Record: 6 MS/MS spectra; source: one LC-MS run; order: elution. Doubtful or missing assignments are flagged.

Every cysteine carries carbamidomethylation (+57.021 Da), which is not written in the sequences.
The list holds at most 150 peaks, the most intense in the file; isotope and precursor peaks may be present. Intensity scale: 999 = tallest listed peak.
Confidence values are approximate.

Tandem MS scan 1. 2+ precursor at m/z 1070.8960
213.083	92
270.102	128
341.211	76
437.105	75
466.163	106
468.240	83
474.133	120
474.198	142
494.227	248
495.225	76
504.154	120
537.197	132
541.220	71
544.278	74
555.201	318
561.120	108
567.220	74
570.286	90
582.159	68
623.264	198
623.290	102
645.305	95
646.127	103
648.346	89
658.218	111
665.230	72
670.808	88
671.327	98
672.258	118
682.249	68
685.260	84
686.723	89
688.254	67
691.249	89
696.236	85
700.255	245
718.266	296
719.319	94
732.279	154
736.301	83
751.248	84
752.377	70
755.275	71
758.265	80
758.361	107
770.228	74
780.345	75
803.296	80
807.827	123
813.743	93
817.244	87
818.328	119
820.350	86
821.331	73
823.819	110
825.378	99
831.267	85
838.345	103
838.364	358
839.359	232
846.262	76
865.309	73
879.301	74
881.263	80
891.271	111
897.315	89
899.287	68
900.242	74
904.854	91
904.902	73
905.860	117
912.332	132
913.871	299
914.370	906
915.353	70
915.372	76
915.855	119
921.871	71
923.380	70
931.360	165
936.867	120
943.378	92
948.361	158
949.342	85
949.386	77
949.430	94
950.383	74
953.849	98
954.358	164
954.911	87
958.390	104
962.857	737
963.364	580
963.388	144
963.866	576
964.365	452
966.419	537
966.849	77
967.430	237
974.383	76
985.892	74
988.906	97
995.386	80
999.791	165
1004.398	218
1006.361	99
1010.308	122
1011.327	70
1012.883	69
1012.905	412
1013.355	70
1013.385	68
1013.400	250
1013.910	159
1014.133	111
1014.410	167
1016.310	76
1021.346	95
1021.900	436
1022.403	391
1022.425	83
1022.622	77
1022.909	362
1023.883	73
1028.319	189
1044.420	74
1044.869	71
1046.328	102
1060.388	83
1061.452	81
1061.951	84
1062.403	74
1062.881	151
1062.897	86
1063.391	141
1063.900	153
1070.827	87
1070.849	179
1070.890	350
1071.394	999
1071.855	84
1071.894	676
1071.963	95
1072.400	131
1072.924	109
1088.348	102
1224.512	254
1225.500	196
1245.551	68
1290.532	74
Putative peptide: ESPDGS[Phospho]YTEEQSQESEMK (85%); ESPDGSYT[Phospho]EEQSQESEMK (10%)
These differ only in where the modification sits.
Elemental formula: C82H126N21O42PS
Calculated mass: 2139.7828 Da
Bond coverage: 8 of 17
From protein: Formin-binding protein 1 (FNBP1, Q96RU3)
Ion assignments under the best match: 494.227 is y4 | 623.264 is y5 | 838.364 is y7 | 966.419 is y8 | 1224.512 is y10 | 962.857 is y16++ | 1006.361 is y17++ | 1046.328 is b9 | 820.350 is y7-H2O | 821.331 is y7-NH3 | 949.386 is y8-NH3 | 736.301 is y12-NH3++ | 807.827 is y14-H3PO4++ | 913.871 is y16-H3PO4++ | 953.849 is y16-H2O++ | 954.358 is y16-NH3++ | 555.201 is b6-H3PO4 | 718.266 is b7-H3PO4 | 899.287 is b8-H2O | 948.361 is b9-H3PO4 | 1028.319 is b9-H2O | 1021.900 is precursor-H3PO4++ | 1070.890 is precursor++ | 437.105 is internal PDGS[Phospho] | 950.383 is y8-NH3 isotope | 963.364 is y16++ isotope | 963.866 is y16++ 2nd isotope | 964.365 is y16++ 3rd isotope | 967.430 is y8 isotope | 1022.403 is precursor-H3PO4++ isotope | 1022.909 is precursor-H3PO4++ 2nd isotope

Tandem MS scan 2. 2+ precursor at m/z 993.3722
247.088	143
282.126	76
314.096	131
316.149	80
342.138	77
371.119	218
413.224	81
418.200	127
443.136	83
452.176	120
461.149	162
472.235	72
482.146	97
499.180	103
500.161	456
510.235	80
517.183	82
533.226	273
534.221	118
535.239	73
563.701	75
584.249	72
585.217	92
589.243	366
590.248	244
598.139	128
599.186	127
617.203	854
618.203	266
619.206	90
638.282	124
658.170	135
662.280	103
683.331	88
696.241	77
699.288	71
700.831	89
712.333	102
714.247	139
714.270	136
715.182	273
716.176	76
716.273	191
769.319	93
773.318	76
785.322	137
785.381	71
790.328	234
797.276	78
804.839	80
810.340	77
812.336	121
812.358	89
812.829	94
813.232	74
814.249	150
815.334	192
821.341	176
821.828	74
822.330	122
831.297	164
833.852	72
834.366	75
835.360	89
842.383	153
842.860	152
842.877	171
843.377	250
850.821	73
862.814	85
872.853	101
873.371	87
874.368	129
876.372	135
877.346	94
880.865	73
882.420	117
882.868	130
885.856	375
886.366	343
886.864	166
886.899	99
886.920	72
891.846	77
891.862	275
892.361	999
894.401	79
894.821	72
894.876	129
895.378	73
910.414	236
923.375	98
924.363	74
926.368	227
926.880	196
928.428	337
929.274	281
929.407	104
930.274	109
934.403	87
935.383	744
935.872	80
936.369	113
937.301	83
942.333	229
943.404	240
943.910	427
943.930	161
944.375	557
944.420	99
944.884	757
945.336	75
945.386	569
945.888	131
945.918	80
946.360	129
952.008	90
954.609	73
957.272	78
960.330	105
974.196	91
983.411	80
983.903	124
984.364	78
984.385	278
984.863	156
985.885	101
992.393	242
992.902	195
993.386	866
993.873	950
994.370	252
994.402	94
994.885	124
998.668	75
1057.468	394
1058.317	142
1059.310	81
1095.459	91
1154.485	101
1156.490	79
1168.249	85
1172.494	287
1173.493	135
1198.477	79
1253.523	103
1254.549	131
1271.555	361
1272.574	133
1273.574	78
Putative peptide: GGSDDS[Phospho]SKDPIDVNY[Phospho]EK (40%); GGSDDSS[Phospho]KDPIDVNY[Phospho]EK (30%); GGS[Phospho]DDSSKDPIDVNY[Phospho]EK (15%)
These differ only in where the modification sits.
From protein: Poly [ADP-ribose] polymerase 1 (PARP1, P09874)
Ion assignments under the best match: 1057.468 is y8 | 1172.494 is y9 | 936.369 is y15++ | 814.249 is b8 | 929.274 is b9 | 943.404 is y7-NH3 | 1154.485 is y9-H2O | 716.273 is b8-H3PO4 | 831.297 is b9-H3PO4 | 1156.490 is b12-H3PO4 | 944.375 is precursor-H3PO4++ | 984.385 is precursor-H2O++ | 984.863 is precursor-NH3++ | 993.386 is precursor++ | 930.274 is b9 isotope | 944.884 is precursor-H3PO4++ isotope | 945.386 is precursor-H3PO4++ 2nd isotope | 945.888 is precursor-H3PO4++ 3rd isotope | 1173.493 is y9 isotope

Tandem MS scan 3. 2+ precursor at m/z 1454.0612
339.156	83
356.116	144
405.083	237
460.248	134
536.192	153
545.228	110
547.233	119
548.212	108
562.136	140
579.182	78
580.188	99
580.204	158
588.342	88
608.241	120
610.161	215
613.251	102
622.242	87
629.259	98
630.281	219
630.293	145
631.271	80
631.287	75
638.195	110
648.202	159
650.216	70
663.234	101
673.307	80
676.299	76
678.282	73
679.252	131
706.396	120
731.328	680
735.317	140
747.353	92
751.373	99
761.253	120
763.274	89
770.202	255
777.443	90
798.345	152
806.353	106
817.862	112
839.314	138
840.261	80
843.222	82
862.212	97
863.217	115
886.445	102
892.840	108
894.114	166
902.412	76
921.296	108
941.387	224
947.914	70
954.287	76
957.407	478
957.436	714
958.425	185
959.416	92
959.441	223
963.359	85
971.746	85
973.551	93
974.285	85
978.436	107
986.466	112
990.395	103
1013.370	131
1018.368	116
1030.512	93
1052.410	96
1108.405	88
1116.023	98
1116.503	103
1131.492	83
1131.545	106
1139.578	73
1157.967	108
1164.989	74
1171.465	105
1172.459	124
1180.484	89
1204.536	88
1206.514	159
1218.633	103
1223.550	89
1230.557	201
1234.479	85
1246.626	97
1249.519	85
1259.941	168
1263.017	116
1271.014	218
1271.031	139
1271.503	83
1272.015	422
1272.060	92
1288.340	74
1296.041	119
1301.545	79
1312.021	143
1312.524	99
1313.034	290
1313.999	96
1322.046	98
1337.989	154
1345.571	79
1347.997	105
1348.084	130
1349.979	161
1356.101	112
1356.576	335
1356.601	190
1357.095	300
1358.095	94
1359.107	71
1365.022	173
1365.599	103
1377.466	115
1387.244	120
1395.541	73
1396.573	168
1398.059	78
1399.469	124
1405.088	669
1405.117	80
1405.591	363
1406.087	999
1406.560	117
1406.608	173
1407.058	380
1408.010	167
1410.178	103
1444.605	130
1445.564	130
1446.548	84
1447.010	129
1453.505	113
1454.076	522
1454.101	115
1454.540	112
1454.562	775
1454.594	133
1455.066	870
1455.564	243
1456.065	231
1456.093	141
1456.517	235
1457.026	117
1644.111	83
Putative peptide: ANT[Phospho]PDS[Phospho]DITEKTEDSSVPETPDNER (55%); ANT[Phospho]PDSDITEKT[Phospho]EDSSVPETPDNER (25%); ANT[Phospho]PDSDIT[Phospho]EKTEDSSVPETPDNER (10%)
These differ only in where the modification sits.
From protein: SWI/SNF-related matrix-associated actin-dependent regulator of chromatin subfamily A containing DEAD/H box 1 (SMARCAD1, Q9H4L7)
Ion assignments under the best match: 630.281 is y5 | 731.328 is y6 | 957.436 is y8 | 1230.557 is y11 | 1345.571 is y12 | 673.307 is y12++ | 1164.989 is y20++ | 1271.031 is y22++ | 579.182 is b5 | 974.285 is b8 | 839.314 is b14++ | 613.251 is y5-NH3 | 958.425 is y17-H2O++ | 1116.023 is y20-H3PO4++ | 648.202 is b6-H3PO4 | 1234.479 is b11-H3PO4 | 1405.088 is precursor-H3PO4++ | 1445.564 is precursor-NH3++ | 1454.076 is precursor++ | 631.287 is y5 isotope | 1405.591 is precursor-H3PO4++ isotope | 1406.087 is precursor-H3PO4++ 2nd isotope

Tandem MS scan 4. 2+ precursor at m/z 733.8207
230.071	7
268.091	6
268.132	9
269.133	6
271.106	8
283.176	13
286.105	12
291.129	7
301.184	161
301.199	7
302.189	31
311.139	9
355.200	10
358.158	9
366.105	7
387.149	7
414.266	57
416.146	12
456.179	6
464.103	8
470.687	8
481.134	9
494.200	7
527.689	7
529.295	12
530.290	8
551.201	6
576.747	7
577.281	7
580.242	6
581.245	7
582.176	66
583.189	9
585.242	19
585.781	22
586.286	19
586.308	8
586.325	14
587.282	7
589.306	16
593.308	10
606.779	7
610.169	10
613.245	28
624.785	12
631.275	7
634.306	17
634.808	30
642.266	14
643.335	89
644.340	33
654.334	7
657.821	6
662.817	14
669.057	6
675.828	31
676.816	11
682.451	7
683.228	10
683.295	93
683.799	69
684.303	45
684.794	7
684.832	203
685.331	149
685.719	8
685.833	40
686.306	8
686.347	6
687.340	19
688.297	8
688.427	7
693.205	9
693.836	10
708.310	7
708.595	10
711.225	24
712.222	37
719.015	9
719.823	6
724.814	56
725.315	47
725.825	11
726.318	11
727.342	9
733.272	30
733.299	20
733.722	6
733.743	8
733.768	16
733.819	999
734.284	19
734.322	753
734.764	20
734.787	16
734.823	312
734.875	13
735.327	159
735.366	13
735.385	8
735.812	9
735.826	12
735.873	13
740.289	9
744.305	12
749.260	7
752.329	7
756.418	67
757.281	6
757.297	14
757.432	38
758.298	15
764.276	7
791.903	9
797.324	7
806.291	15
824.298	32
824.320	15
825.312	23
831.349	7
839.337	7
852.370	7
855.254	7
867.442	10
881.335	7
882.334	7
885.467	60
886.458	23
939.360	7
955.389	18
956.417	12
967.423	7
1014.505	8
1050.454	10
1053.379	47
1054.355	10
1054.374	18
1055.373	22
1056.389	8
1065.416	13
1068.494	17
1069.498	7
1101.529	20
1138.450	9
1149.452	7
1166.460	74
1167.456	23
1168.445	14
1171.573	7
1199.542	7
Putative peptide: TPS[Phospho]SEELGGDIPGK (95%)
Elemental formula: C58H96N15O27P
Calculated mass: 1465.6338 Da
Bond coverage: 10 of 13
From protein: 1-phosphatidylinositol 4,5-bisphosphate phosphodiesterase beta-1 (PLCB1, Q9NQ66)
Ion assignments: 301.184 is y3 | 414.266 is y4 | 529.295 is y5 | 586.325 is y6 | 643.335 is y7 | 756.418 is y8 | 885.467 is y9 | 1014.505 is y10 | 1101.529 is y11 | 683.295 is y13++ | 366.105 is b3 | 582.176 is b5 | 711.225 is b6 | 824.298 is b7 | 881.335 is b8 | 1053.379 is b10 | 1166.460 is b11 | 283.176 is y3-H2O | 867.442 is y9-H2O | 585.781 is y12-H3PO4++ | 634.306 is y13-H3PO4++ | 268.132 is b3-H3PO4 | 613.245 is b6-H3PO4 | 693.205 is b6-H2O | 806.291 is b7-H2O | 955.389 is b10-H3PO4 | 1068.494 is b11-H3PO4 | 683.228 is a6 | 684.832 is precursor-H3PO4++ | 724.814 is precursor-H2O++ | 733.819 is precursor++ | 610.169 is internal PS[Phospho]SEE | 302.189 is y3 isotope | 586.286 is y12-H3PO4++ isotope | 644.340 is y7 isotope | 683.799 is y13++ isotope | 684.303 is y13++ 2nd isotope | 685.331 is precursor-H3PO4++ isotope | 685.833 is precursor-H3PO4++ 2nd isotope | 725.315 is precursor-H2O++ isotope | 734.322 is precursor++ isotope | 734.823 is precursor++ 2nd isotope | 735.327 is precursor++ 3rd isotope | 882.334 is b8 isotope | 1054.374 is b10 isotope | 1055.373 is b10 2nd isotope | 1069.498 is b11-H3PO4 isotope | 1167.456 is b11 isotope

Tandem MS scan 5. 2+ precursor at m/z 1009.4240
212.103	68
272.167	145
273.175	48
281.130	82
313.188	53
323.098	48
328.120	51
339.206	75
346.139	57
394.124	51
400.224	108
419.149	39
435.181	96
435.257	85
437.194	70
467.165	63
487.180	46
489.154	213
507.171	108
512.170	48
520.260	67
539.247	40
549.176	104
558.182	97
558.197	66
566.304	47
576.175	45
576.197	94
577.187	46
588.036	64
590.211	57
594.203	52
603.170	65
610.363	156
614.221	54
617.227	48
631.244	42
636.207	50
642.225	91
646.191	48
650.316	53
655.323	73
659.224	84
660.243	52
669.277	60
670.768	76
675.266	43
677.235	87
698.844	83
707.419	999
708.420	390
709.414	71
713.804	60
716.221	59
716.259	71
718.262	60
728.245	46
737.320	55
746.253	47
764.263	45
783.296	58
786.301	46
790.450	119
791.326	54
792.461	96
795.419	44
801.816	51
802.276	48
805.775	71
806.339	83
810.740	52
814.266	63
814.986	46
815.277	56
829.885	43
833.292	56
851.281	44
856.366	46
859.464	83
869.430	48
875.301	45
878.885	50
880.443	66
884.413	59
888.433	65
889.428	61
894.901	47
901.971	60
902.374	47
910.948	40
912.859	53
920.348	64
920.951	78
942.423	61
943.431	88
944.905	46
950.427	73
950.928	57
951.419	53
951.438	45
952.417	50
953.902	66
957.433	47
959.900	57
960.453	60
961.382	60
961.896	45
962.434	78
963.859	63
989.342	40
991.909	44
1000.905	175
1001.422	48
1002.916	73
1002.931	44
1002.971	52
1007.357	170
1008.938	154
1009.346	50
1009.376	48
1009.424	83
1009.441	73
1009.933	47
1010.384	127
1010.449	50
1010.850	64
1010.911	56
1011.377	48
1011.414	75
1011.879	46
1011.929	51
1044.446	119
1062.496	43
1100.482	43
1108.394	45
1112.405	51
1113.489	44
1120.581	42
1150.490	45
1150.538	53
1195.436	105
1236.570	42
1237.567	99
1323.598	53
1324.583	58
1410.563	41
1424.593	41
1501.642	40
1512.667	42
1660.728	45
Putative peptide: EDFDSTSSSSST[Phospho]PPLQPR (65%); EDFDSTSS[Phospho]SSSTPPLQPR (5%); EDFDSTSSS[Phospho]SSTPPLQPR (5%); EDFDSTS[Phospho]SSSSTPPLQPR (5%)
These differ only in where the modification sits.
Ion assignments under the best match: 272.167 is y2 | 400.224 is y3 | 610.363 is y5 | 707.419 is y6 | 888.433 is y7 | 1062.496 is y9 | 1236.570 is y11 | 1323.598 is y12 | 944.905 is y17++ | 507.171 is b4 | 594.203 is b5 | 790.450 is y7-H3PO4 | 878.885 is y16-NH3++ | 489.154 is b4-H2O | 576.197 is b5-H2O | 677.235 is b6-H2O | 764.263 is b7-H2O | 1112.405 is b11-H2O | 1000.905 is precursor-NH3++ | 1009.424 is precursor++ | 708.420 is y6 isotope | 1009.933 is precursor++ isotope

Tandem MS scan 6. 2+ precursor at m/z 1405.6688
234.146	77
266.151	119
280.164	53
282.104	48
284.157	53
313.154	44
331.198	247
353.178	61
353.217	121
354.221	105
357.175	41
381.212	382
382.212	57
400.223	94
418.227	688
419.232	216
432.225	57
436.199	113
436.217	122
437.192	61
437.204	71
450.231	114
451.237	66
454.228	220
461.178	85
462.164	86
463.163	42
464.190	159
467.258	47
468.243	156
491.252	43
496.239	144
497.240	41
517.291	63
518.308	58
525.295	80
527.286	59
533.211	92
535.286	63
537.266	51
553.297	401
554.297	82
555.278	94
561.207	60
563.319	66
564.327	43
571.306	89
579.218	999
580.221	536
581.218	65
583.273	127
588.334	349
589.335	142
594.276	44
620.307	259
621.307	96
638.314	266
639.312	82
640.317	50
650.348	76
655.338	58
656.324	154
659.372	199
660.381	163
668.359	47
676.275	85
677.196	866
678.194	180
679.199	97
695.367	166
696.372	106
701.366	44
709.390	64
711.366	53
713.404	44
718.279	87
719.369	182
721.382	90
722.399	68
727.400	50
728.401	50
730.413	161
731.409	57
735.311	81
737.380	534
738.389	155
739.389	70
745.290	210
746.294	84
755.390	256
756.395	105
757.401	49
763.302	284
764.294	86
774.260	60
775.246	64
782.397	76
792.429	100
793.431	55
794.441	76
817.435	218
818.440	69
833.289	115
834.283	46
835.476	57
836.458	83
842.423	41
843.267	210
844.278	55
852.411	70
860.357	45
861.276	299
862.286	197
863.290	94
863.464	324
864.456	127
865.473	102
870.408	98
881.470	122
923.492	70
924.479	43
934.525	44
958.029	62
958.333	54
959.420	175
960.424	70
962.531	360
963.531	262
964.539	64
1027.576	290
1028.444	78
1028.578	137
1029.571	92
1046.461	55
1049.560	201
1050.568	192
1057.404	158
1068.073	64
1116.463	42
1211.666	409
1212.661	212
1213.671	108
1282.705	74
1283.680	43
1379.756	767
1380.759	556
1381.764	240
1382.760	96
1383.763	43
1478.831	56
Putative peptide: [Gln->pyro-Glu]-QPS[Phospho]WDPSPVSSTVPAPSPLSAAAVSPSK (98%)
Elemental formula: C122H189N30O44P
Calculated mass: 2809.3212 Da
Bond coverage: 18 of 27
From protein: Reticulon-4 (RTN4, Q9NQC3)
Ion assignments: 234.146 is y2 | 331.198 is y3 | 418.227 is y4 | 517.291 is y5 | 588.334 is y6 | 659.372 is y7 | 730.413 is y8 | 817.435 is y9 | 1027.576 is y11 | 1211.666 is y13 | 1282.705 is y14 | 1379.756 is y15 | 1478.831 is y16 | 677.196 is b5 | 774.260 is b6 | 861.276 is b7 | 958.333 is b8 | 1057.404 is b9 | 400.223 is y4-H2O | 571.306 is y6-NH3 | 464.190 is b4-H3PO4 | 579.218 is b5-H3PO4 | 676.275 is b6-H3PO4 | 763.302 is b7-H3PO4 | 843.267 is b7-H2O | 860.357 is b8-H3PO4 | 959.420 is b9-H3PO4 | 1046.461 is b10-H3PO4 | 833.289 is a7 | 266.151 is internal PAP | 381.212 is internal PSPV | 468.243 is internal PSPVS | 553.297 is internal PSPLSA | 555.278 is internal PSPVSS | 563.319 is internal PAPSPL | 382.212 is internal PSPV isotope | 419.232 is y4 isotope | 554.297 is internal PSPLSA isotope | 564.327 is internal PAPSPL isotope | 580.221 is b5-H3PO4 isotope | 589.335 is y6 isotope | 660.381 is y7 isotope | 678.194 is b5 isotope | 679.199 is b5 2nd isotope | 818.440 is y9 isotope | 862.286 is b7 isotope | 863.290 is b7 2nd isotope | 960.424 is b9-H3PO4 isotope | 1028.578 is y11 isotope | 1212.661 is y13 isotope | 1213.671 is y13 2nd isotope | 1380.759 is y15 isotope | 1381.764 is y15 2nd isotope | 1382.760 is y15 3rd isotope

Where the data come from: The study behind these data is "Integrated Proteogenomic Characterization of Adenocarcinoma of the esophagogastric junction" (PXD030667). Derived from Homo sapiens. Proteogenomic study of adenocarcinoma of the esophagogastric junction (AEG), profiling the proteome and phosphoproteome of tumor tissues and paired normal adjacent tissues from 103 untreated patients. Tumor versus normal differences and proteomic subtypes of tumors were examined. The sample was digested using trypsin. The spectra were recorded on autoflex.